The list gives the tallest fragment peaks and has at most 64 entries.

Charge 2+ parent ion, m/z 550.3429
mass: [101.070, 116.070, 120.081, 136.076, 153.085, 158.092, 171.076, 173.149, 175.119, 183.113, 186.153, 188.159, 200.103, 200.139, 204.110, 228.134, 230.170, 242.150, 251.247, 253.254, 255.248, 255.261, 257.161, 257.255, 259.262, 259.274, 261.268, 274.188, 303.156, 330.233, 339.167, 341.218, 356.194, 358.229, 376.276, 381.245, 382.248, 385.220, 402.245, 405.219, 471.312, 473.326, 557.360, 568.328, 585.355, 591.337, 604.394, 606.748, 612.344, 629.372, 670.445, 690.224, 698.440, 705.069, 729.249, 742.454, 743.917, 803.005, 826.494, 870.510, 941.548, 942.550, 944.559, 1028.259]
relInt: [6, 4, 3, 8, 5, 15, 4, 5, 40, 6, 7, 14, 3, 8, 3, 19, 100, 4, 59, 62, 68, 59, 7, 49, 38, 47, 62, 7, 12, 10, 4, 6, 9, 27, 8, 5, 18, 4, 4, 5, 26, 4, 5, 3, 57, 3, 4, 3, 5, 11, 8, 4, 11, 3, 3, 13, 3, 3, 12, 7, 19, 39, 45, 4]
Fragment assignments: 175.119 [y1 +R], 274.188 [y2 +V], 402.245 [y3 +Q], 629.372 [y5 +NI], 742.454 [y6 +L], 358.229 [b1 +[+229.1629]-Q], 471.312 [b2 +L], 585.355 [b3 +N], 698.440 [b4 +I], 826.494 [b5 +Q], 158.092 [y1-NH3], 257.161 [y2-NH3], 385.220 [y3-NH3], 612.344 [y5-NH3], 568.328 [b3-NH3], 330.233 [a1], 557.360 [a3], 670.445 [a4], 341.218 [internal LNI], 356.194 [internal NIQ], 101.070 [immonium Q], 230.170 [whole tag]
Matches: {"[+229.1629]-QLNIQVR": "99%"}
Molecular formula: C45[13C]4H87N14[15N]O13; Backbone bonds with an ion: 6 of 6; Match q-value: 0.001; Residues the ladder does not order: none

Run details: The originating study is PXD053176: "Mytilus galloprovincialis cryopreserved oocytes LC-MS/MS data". Organism(s): Mytilus galloprovincialis. Experimental condition: material: oocytes; multiplexed conditions: seawater control, DMSO 1.5 M, ethylene glycol 1.5 M, each cryoprotectant with flash freezing or monitored slow freezing; fraction: 2. The protease here was trypsin. Mass spectrometer used: LTQ Orbitrap Elite.